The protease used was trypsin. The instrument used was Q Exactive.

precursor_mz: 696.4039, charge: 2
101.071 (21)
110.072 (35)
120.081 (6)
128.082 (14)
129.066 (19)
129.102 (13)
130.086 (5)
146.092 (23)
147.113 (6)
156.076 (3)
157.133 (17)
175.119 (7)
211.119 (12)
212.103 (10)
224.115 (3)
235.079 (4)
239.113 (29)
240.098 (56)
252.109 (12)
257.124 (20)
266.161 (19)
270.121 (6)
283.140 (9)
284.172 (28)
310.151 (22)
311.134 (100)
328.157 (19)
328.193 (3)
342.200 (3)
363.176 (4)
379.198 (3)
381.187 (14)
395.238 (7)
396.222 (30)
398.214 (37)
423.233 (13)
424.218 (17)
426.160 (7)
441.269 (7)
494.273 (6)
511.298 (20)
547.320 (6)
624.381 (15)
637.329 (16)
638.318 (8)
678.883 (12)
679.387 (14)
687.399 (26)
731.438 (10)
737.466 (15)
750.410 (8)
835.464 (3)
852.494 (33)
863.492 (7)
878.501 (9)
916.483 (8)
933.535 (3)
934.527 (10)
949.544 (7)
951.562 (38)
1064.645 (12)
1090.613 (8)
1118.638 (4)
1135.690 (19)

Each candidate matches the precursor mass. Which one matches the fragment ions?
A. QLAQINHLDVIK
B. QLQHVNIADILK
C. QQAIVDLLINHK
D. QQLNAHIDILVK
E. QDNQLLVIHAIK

Answer: C (QQAIVDLLINHK).

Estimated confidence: very strong
Fragment matches: 101.071: a1 | 110.072: imm H | 129.102: y1-H2O | 130.086: y1-NH3 | 147.113: y1 | 224.115: NH-CO internal | 239.113: b2-H2O | 240.098: b2-NH3 | 252.109: NH internal | 257.124: b2 | 266.161: y2-H2O | 284.172: y2 | 310.151: b3-H2O | 311.134: b3-NH3 | 342.200: DLL internal | 381.187: y3-NH3 | 398.214: y3 | 423.233: b4-H2O | 424.218: b4-NH3 | 441.269: IVDL internal | 494.273: y4-NH3 | 511.298: y4 | 624.381: y5 | 637.329: b6-H2O | 638.318: b6-NH3 | 687.399: precursor-H2O^2 | 737.466: y6 | 750.410: b7-H2O | 835.464: y7-NH3 | 852.494: y7 | 863.492: b8-H2O | 934.527: y8-NH3 | 951.562: y8 | 1064.645: y9 | 1135.690: y10